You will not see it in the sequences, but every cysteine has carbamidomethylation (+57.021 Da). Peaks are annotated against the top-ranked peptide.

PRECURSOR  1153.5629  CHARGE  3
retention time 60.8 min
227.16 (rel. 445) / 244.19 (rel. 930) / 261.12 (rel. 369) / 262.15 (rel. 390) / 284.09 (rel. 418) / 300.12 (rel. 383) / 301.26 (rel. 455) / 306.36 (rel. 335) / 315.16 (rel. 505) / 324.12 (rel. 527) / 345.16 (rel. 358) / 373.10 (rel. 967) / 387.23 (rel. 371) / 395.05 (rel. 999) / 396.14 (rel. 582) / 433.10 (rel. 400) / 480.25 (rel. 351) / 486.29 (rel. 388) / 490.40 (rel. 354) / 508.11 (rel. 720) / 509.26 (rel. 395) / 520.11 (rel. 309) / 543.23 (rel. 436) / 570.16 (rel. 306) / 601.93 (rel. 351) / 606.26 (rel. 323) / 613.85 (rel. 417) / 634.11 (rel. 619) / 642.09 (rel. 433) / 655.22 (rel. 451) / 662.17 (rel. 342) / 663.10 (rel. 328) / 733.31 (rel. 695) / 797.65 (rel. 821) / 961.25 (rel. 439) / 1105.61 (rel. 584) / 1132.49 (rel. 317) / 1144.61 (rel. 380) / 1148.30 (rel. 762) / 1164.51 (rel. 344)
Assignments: 261.12 y2 +NK | 433.10 y4 +TA | 662.17 y7 +GTA | 733.31 y8 +A | 961.25 y10 +DI | 324.12 b3 +EGH | 395.05 b4 +A | 508.11 b5 +I | 655.22 b6 +M[+15.9949]
Best candidate: EGHAIM[+15.9949]AGTFLGEFAESTPWVHLDIAGTATANK
Match confidence: good, 90%
Close rivals: -
Mods: oxidation on M6; Formula: C154H232N40O49S; Bonds covered: 9 of 32; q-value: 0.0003; From protein: Probable cytosol aminopeptidase (pepA, O32106); Protein positions: 436-468; Organism: Bacillus subtilis; Residues the ladder does not order: E1-H3, A7-L23, D24-I25, G27-A29, T30-A31, N32-K33

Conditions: Derived from Bacillus subtilis subsp. subtilis NCIB 3610 = ATCC 6051 = DSM 10. Recorded for this sample: strain: NCIB 3610; material: pellicle biofilm cells; time: 28 h. For digestion, trypsin was used. For these spectra the fragmentation method was HCD. MS2 resolution: low (0.5 m/z tolerance).